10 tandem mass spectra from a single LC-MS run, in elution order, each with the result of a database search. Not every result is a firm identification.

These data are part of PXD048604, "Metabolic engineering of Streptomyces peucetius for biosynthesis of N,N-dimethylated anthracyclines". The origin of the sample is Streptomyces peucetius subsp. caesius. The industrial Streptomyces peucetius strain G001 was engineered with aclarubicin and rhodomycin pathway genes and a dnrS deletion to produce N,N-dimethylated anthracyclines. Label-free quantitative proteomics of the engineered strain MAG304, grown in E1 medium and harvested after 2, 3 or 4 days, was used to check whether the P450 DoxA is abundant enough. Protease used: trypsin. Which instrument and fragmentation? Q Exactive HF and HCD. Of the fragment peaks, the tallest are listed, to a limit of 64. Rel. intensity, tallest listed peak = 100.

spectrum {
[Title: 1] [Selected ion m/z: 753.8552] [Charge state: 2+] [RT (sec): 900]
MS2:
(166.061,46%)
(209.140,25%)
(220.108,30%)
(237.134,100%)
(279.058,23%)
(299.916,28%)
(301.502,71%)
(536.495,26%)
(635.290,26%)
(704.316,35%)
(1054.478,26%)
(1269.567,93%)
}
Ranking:
1) VHSQEGKEYDASR selected as M+1 | 60%
2) something else | 40%
Interpreted peaks: {"209.14": "a2", "237.13": "b2", "635.29": "y11^2", "1054.48": "y9", "1269.57": "y11"}

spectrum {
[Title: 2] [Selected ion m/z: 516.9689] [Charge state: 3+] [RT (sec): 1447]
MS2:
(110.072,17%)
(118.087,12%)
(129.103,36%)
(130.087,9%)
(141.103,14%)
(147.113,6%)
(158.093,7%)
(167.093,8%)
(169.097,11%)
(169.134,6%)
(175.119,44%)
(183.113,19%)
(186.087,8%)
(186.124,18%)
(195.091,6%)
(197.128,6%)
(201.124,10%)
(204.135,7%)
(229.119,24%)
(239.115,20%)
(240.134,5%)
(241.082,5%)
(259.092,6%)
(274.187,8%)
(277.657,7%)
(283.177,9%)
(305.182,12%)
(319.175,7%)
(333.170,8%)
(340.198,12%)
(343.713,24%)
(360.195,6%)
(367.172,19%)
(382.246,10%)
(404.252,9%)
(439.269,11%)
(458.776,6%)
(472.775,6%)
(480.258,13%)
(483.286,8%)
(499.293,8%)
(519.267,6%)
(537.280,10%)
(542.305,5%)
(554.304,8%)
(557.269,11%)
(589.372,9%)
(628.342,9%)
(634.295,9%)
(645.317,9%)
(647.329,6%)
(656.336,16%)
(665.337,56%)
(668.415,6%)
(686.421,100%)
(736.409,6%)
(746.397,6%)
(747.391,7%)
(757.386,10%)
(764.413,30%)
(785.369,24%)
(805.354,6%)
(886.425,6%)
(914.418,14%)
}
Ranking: not identified

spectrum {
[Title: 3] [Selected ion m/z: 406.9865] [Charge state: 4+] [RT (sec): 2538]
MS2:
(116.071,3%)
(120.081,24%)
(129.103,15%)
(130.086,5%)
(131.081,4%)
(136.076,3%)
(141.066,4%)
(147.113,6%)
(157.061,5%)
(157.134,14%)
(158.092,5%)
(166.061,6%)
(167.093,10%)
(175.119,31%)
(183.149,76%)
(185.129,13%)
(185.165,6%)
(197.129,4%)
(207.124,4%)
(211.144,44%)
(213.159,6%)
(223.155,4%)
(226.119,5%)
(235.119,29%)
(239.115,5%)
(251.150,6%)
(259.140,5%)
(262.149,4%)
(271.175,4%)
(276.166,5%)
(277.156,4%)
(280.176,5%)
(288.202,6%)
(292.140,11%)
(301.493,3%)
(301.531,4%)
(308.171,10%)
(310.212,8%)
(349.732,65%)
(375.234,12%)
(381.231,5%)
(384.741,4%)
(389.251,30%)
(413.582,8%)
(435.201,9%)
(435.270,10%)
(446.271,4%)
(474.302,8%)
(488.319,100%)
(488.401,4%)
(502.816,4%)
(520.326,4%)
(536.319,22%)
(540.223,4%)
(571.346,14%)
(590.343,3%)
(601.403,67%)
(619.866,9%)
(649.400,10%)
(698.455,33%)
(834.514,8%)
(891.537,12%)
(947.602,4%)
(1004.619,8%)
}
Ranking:
1) IASDPHLGK(+57.02)LTFIR | 70%
2) something else | 30%
Interpreted peaks: {"120.08": "imm. F", "157.13": "a2", "158.09": "y1-NH3", "175.12": "y1", "185.13": "b2", "271.18": "y2-NH3", "288.20": "y2", "308.17": "internal-HLG", "381.23": "y9^3", "413.58": "y10^3", "435.27": "y3", "446.27": "y7^2", "502.82": "y8^2", "536.32": "y4", "571.35": "y9^2", "590.34": "internal-PHLGK(+57.02)", "619.87": "y10^2", "649.40": "y5", "834.51": "y6", "891.54": "y7", "1004.62": "y8"}

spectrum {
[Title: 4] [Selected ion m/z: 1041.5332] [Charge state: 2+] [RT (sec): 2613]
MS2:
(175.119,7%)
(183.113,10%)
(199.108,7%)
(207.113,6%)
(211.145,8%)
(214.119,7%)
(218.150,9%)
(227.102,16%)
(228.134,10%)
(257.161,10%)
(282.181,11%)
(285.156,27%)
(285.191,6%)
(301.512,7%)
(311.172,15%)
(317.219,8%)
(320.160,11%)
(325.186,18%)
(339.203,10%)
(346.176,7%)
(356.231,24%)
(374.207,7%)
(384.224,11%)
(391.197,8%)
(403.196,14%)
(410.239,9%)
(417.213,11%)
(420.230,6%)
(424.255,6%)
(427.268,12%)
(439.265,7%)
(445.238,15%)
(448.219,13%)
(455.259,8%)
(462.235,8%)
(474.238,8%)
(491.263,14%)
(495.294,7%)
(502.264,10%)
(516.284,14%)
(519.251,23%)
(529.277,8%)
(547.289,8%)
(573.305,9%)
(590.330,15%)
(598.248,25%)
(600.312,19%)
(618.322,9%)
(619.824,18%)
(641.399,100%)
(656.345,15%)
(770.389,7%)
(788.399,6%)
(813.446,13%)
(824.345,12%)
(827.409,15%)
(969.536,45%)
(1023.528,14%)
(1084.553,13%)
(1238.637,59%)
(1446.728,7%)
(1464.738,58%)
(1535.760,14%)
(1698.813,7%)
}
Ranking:
1) AGVGVYAPEPGN(+0.98)GVGDPVQVAK | 98%
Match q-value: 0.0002
Interpreted peaks: {"199.11": "internal-PE-CO", "214.12": "internal-GVG", "218.15": "y2", "227.10": "internal-PE", "228.13": "b3", "257.16": "a4", "285.16": "b4", "317.22": "y3", "320.16": "internal-GVY", "325.19": "internal-PVQ", "356.23": "a5", "384.22": "b5", "391.20": "internal-GVYA", "424.26": "internal-PVQV", "427.27": "y4-H2O", "495.29": "internal-PVQVA", "529.28": "b6-H2O", "547.29": "b6", "590.33": "a7", "600.31": "b7-H2O", "618.32": "b7", "619.82": "y13^2", "641.40": "y6", "813.45": "y8", "969.54": "y10", "1084.55": "y11", "1238.64": "y13", "1446.73": "y15-H2O", "1464.74": "y15", "1535.76": "y16"}

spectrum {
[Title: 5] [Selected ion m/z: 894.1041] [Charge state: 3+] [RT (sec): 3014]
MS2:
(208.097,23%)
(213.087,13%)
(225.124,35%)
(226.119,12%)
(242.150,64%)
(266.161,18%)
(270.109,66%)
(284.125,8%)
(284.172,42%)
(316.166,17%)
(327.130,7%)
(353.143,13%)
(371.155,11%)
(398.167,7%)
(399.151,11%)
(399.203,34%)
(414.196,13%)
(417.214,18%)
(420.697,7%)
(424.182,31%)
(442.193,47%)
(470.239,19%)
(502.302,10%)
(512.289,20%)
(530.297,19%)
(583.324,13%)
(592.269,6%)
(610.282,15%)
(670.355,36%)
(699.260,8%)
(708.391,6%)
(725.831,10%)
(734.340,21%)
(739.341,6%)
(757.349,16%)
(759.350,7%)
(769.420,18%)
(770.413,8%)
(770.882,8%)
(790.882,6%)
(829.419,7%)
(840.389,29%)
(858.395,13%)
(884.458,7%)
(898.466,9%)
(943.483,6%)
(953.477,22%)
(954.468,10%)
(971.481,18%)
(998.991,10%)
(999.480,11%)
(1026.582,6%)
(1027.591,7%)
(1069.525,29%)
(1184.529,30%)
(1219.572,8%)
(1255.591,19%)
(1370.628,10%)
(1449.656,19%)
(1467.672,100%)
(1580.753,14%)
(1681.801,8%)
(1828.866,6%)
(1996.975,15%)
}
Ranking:
1) LQPGDTAPAFTLPDADGNEVSLADHK selected as M+1 | 99%
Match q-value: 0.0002
Interpreted peaks: {"213.09": "internal-PD", "225.12": "b2-NH3", "226.12": "internal-QP", "242.15": "b2", "266.16": "y2-H2O", "270.11": "internal-PGD", "284.13": "internal-PDA", "284.17": "y2", "316.17": "internal-PAF", "371.16": "internal-PGDT", "398.17": "internal-QPGD", "399.15": "internal-PDAD", "399.20": "y3", "417.21": "internal-PAFT", "442.19": "internal-PGDTA", "470.24": "y4", "530.30": "internal-PAFTL", "583.32": "y5", "670.36": "y6", "725.83": "y14-NH3^2", "734.34": "y14^2", "769.42": "y7", "790.88": "y15^2", "898.47": "y8", "998.99": "y19^2", "1069.53": "y10", "1219.57": "y24^2", "1255.59": "y12", "1370.63": "y13", "1449.66": "y14-H2O", "1467.67": "y14", "1580.75": "y15", "1681.80": "y16", "1828.87": "y17", "1996.98": "y19"}

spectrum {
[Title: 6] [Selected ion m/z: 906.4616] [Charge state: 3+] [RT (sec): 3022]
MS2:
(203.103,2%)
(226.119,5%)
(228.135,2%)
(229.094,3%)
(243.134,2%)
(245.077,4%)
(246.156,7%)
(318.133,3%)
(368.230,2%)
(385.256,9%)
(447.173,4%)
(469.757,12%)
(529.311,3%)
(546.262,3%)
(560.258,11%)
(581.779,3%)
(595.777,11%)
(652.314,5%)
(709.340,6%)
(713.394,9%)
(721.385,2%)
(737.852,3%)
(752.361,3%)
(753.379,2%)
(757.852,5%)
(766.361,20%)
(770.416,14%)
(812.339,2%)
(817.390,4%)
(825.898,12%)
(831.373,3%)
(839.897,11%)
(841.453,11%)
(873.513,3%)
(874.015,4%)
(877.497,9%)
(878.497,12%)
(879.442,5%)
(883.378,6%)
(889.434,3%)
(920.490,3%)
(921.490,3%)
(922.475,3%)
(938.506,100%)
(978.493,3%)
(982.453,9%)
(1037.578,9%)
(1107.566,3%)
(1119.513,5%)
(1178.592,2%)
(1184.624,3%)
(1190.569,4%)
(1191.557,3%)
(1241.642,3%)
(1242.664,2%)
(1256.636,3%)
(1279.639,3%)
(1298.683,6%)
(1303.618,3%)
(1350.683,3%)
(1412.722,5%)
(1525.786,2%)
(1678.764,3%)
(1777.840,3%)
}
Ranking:
1) TTDEIDHAVHALNGGFVPAGPSGSPLR selected as M+2 | 99%
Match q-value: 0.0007
Interpreted peaks: {"203.10": "b2", "226.12": "internal-PAG", "228.14": "y4-NH3^2", "229.09": "internal-NGG", "243.13": "internal-EI", "245.08": "internal-DE", "318.13": "b3", "368.23": "y3-NH3", "385.26": "y3", "447.17": "b4", "469.76": "y10^2", "529.31": "y5", "560.26": "b5", "595.78": "b11^2", "652.31": "b12^2", "709.34": "b13^2", "713.39": "y7", "737.85": "b14^2", "753.38": "y8-NH3", "757.85": "b15-NH3^2", "766.36": "b15^2", "770.42": "y8", "812.34": "b7", "831.37": "b16-NH3^2", "839.90": "b16^2", "841.45": "y9", "883.38": "b8", "889.43": "b17^2", "920.49": "y10-H2O", "921.49": "y10-NH3", "938.51": "y10", "982.45": "b9", "1037.58": "y11", "1119.51": "b10", "1184.62": "y12", "1298.68": "y14", "1303.62": "b12", "1412.72": "y15", "1678.76": "b16", "1777.84": "b17"}

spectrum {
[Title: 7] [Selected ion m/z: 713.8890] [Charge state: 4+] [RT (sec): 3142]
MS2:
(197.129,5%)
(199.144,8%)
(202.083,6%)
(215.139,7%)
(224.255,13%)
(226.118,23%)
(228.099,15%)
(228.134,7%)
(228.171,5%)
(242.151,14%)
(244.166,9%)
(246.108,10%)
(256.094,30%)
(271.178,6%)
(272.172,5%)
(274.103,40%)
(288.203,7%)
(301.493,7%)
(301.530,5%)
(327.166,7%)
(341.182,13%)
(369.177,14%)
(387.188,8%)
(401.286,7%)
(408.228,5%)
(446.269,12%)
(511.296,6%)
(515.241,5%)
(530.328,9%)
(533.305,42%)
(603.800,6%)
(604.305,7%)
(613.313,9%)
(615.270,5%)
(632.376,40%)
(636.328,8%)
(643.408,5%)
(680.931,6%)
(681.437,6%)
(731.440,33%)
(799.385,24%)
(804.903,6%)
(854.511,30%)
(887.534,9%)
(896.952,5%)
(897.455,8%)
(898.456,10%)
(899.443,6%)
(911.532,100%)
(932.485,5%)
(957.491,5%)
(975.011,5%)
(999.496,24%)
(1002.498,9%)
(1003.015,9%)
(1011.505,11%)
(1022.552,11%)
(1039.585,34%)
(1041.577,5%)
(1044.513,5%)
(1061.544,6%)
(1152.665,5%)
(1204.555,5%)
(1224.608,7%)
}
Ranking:
1) ALGATVHIGHAAEHLAQDATGVVVSSAIR selected as M+1 | 90%
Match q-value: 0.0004
Interpreted peaks: {"228.10": "internal-SSA-H2O", "242.15": "b3", "246.11": "internal-SSA", "271.18": "y2-NH3", "288.20": "y2", "446.27": "y4", "533.31": "y5", "632.38": "y6", "731.44": "y7", "887.53": "y9", "896.95": "b18^2", "897.46": "b18^2 isotope", "932.49": "b19^2", "1002.50": "b21-H2O^2", "1003.02": "b21-NH3^2", "1011.51": "b21^2"}

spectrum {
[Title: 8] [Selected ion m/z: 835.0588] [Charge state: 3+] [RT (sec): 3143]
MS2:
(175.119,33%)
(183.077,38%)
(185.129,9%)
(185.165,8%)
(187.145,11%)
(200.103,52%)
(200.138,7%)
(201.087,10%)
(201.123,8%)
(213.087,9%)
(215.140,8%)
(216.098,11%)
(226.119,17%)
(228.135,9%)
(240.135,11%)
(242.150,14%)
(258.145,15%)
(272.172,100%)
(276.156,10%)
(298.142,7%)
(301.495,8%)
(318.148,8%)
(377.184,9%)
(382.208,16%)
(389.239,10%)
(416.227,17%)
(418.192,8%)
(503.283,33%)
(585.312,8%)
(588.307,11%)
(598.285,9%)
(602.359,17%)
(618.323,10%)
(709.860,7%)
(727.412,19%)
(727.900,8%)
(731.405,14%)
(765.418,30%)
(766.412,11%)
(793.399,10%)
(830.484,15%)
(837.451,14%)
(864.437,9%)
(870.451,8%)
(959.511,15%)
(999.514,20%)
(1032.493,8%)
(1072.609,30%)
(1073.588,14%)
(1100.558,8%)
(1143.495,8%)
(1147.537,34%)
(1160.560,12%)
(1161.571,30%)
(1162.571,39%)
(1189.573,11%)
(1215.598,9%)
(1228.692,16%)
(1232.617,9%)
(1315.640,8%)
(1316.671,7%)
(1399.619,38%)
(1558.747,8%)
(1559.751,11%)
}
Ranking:
1) AQEGDWEKGWTNTYAYVNLEK selected as M+1 | 90%
2) AQEGDWEKGWTN(+0.98)TYAYVNLEK | 10%
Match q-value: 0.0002
Interpreted peaks, assuming the first: {"183.08": "b2-NH3", "200.10": "b2", "258.15": "y2-H2O", "276.16": "y2", "377.18": "internal-YVN", "389.24": "y3", "503.28": "y4", "602.36": "y5", "765.42": "y6", "999.51": "y8", "1100.56": "y9", "1315.64": "y11", "1558.75": "y13", "1559.75": "y13 isotope"}

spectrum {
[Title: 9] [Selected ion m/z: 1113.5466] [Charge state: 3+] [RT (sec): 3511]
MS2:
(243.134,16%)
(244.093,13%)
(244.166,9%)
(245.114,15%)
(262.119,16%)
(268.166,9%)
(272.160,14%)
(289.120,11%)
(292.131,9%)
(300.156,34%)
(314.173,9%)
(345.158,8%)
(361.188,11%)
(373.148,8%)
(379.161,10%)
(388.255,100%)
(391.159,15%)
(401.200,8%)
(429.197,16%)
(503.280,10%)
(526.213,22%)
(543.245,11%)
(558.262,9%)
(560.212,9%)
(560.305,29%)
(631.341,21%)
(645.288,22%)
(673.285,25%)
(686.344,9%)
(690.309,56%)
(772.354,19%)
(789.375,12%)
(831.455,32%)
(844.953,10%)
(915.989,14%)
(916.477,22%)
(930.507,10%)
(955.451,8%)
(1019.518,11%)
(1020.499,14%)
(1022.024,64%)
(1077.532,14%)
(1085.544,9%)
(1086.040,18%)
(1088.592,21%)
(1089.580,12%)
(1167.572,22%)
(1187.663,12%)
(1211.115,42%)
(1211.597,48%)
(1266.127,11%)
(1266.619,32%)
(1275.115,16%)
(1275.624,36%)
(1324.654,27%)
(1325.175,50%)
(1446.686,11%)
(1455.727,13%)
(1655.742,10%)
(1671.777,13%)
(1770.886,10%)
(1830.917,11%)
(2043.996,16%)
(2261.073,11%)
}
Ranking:
1) DALENFVQSYQPDAASREEVGTVSLAGDGIAK selected as M+1 | 85%
2) DALENFVQ(+0.98)SYQPDAASREEVGTVSLAGDGIAK | 10%
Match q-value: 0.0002
Interpreted peaks, assuming the first: {"243.13": "internal-LE", "244.09": "internal-EN", "262.12": "internal-NF", "272.16": "a3", "292.13": "internal-YQ", "300.16": "b3", "314.17": "internal-ALE", "361.19": "internal-NFV", "373.15": "internal-ENF-H2O", "379.16": "internal-QSY", "388.26": "y4", "391.16": "internal-ENF", "401.20": "a4", "429.20": "b4", "503.28": "y5", "526.21": "b5-NH3", "543.25": "b5", "560.31": "y6", "631.34": "y7", "673.29": "b6-NH3", "690.31": "b6", "772.35": "b7-NH3", "789.38": "b7", "831.46": "y9", "844.95": "y17^2", "915.99": "y19^2", "1022.02": "y21^2", "1077.53": "y22-NH3^2", "1086.04": "y22^2", "1088.59": "y12", "1167.57": "y23^2", "1187.66": "y13", "1211.12": "y24^2", "1266.13": "y25-H2O^2", "1266.62": "y25-NH3^2", "1275.12": "y25^2", "1275.62": "y25^2 isotope", "1324.65": "y26^2", "1446.69": "y28-NH3^2"}

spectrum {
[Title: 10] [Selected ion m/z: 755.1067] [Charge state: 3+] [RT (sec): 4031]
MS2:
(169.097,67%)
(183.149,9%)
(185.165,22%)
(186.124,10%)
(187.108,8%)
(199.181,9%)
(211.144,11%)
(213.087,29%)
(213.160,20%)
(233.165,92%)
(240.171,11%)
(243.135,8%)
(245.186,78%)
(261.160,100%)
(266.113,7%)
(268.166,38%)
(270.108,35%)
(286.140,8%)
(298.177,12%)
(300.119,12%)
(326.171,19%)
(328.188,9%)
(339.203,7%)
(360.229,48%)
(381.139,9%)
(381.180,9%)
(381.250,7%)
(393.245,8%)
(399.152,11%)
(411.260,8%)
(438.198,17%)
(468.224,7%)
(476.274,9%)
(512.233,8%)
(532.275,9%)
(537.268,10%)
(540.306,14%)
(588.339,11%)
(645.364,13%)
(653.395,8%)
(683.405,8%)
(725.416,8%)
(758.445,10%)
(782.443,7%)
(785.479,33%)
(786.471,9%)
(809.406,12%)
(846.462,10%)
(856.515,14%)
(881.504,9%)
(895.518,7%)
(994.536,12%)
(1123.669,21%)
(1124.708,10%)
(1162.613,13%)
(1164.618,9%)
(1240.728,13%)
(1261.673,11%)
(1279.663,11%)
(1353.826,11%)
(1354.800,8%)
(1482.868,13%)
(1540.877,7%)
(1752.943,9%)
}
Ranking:
1) FIVLDGLGKPTVLEGPDPAVLL | 90%
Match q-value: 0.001
Interpreted peaks: {"233.17": "a2", "245.19": "y2", "261.16": "b2", "268.17": "internal-PAV", "270.11": "internal-GPD", "286.14": "internal-LDG", "298.18": "internal-PTV", "328.19": "internal-VLD", "360.23": "b3", "381.18": "internal-PDPA", "381.25": "internal-PAVL", "399.15": "internal-EGPD", "411.26": "internal-PTVL", "540.31": "internal-PTVLE", "588.34": "b5", "645.36": "b6", "758.45": "b7", "1123.67": "b11-H2O", "1240.73": "b12", "1353.83": "b13", "1482.87": "b14"}